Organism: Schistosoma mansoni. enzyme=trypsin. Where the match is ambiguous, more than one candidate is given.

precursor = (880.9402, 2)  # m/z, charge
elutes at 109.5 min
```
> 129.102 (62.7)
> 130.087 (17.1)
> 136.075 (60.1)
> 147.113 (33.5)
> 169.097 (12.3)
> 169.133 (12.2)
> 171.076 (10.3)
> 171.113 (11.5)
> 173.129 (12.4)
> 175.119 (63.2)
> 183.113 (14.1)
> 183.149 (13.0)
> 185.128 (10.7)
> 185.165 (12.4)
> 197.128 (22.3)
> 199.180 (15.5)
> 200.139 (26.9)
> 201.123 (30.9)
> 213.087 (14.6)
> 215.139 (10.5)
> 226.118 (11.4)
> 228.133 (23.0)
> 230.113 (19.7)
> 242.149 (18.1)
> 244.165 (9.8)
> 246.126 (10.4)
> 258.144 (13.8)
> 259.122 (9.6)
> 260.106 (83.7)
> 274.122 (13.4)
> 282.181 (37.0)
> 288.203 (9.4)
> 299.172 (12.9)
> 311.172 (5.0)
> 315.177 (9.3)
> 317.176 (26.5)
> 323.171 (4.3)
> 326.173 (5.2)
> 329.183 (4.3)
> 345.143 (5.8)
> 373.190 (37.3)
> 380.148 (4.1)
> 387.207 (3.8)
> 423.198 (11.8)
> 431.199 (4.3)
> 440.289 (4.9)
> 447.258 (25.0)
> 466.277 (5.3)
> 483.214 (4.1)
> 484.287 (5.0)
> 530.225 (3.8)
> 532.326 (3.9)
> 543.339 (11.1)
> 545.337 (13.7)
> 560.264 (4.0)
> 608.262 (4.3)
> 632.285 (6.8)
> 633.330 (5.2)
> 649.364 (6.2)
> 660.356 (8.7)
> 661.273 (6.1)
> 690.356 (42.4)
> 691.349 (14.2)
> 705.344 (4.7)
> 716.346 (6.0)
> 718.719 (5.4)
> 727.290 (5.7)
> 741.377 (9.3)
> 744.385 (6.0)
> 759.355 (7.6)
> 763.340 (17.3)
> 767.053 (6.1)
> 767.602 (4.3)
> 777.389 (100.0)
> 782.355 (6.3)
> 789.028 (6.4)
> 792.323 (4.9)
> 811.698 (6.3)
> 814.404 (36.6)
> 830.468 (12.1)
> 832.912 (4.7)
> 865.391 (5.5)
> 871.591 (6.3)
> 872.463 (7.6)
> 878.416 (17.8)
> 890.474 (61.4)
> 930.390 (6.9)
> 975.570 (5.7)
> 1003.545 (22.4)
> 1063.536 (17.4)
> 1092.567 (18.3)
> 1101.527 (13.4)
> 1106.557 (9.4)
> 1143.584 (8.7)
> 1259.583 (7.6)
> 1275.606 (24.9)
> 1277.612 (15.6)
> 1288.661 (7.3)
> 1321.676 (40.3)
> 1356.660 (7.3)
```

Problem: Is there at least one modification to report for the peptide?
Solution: Yes, list carbamidomethylation on C2.

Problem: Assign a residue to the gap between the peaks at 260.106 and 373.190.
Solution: Subtraction gives 113.084, which matches the residue mass of leucine or isoleucine (L/I) (113.084).

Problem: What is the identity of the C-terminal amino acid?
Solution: That is lysine (K).

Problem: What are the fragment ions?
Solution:
- 147.11: y1
- 484.29: y4
- 744.39: y6
- 1063.54: y9
- 1275.61: y11
- 260.11: b2
- 373.19: b3
- 1277.61: b11
- 129.10: y1-18
- 130.09: y1-17
- 466.28: y4-18
- 1259.58: b11-18
- 136.08: immonium Y

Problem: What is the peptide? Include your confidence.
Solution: VC[Carbamidomethyl]LLPDYGVEMHTVK, secure

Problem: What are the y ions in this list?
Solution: y1, y4, y6, y9 and y11.